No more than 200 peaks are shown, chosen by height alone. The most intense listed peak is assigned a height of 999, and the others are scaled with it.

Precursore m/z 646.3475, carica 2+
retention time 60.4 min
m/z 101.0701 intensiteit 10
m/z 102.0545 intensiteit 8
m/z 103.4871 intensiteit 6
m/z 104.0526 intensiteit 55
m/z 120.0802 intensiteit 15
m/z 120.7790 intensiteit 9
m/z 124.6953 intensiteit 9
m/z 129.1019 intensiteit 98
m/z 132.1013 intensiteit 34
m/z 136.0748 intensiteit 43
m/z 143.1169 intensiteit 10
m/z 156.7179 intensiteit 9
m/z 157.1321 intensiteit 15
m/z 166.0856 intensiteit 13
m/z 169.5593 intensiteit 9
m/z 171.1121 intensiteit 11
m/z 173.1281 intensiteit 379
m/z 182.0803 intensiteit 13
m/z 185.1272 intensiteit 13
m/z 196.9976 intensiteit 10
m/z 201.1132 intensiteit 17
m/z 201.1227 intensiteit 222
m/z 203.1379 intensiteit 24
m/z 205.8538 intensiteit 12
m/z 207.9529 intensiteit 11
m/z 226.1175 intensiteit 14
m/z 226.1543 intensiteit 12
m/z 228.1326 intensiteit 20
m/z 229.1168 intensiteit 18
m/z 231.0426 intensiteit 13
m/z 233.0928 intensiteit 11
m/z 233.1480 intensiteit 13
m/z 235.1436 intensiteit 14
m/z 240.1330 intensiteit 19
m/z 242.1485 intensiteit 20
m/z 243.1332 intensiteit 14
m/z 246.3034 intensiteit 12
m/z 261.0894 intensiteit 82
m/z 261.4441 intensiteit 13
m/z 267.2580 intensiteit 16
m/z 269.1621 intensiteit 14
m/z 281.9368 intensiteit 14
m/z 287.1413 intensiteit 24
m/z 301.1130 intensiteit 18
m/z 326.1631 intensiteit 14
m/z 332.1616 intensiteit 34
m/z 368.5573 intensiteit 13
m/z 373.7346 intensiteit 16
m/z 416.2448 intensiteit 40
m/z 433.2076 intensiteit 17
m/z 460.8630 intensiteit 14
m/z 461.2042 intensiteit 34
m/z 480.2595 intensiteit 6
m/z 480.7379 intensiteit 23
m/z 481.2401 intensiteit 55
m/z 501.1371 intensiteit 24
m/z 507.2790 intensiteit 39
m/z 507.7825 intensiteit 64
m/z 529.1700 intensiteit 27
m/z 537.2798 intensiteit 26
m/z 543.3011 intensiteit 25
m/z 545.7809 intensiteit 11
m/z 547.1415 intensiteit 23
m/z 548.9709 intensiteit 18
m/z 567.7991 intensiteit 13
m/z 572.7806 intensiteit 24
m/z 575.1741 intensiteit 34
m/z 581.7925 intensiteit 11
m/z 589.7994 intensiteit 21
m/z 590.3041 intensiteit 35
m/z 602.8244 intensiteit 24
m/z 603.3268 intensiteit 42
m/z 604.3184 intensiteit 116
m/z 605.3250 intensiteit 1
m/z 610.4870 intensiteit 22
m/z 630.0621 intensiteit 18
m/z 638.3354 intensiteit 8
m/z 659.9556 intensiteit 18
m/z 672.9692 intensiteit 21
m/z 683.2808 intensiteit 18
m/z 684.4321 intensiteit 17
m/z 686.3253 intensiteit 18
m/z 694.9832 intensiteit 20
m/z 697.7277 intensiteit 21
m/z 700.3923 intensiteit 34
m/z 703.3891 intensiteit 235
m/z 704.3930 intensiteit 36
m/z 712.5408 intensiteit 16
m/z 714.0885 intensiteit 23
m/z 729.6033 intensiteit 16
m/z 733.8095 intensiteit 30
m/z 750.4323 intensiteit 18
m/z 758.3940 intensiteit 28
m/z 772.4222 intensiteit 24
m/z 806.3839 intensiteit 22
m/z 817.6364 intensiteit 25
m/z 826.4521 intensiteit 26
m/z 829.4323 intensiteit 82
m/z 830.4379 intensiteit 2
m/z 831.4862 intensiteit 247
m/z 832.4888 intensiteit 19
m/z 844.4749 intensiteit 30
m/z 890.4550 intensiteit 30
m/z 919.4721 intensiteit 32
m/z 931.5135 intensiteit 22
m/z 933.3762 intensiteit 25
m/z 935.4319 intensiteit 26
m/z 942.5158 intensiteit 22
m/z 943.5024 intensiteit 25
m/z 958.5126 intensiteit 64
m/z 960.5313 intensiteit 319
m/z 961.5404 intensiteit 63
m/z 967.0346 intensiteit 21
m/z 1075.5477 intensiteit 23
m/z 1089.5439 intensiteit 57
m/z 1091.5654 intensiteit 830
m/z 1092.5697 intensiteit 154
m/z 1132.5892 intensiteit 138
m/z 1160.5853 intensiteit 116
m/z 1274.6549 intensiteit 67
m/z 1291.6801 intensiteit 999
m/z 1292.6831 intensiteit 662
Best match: SLMEKVRNMAL
Confidence: confident
Elemental formula: C54H98N16O16S2
Error: +1.3 ppm
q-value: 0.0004
Observed mass: 1290.680 Da
Annotation:
E immonium 102.0545
M immonium 104.0526
y1 132.1013
a2 173.1281
y2-H2O 185.1272
b2 201.1227
y2 203.1379
internal ME-CO 233.0928
internal ME 261.0894
b3 332.1616
y7^2 416.2448
a4 433.2076
b4 461.2042
y9-H2O^2 537.2798
y10^2 602.8244
y5 604.3184
y5 isotope 605.3250
y6 703.3891
y6 isotope 704.3930
b7-H2O 826.4521
y7 831.4862
y7 isotope 832.4888
b7 844.4749
y8-H2O 942.5158
y8-NH3 943.5024
b8 958.5126
y8 960.5313
y8 isotope 961.5404
b9 1089.5439
y9 1091.5654
y9 isotope 1092.5697
a10 1132.5892
b10 1160.5853
prec 1291.6801
prec isotope 1292.6831

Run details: Recorded for this sample: organism: Homo sapiens infected with Mycobacterium bovis BCG; strain: THP-1; material: macrophage-like cells (PMA-differentiated); treatment: infection with BCG-GFP; extract: HLA class I-bound peptides (W6/32 immunoprecipitation); fraction: pooled odd HPLC fractions. The analysis was done without digesting the sample with a protease. Instrument | Orbitrap Fusion Lumos.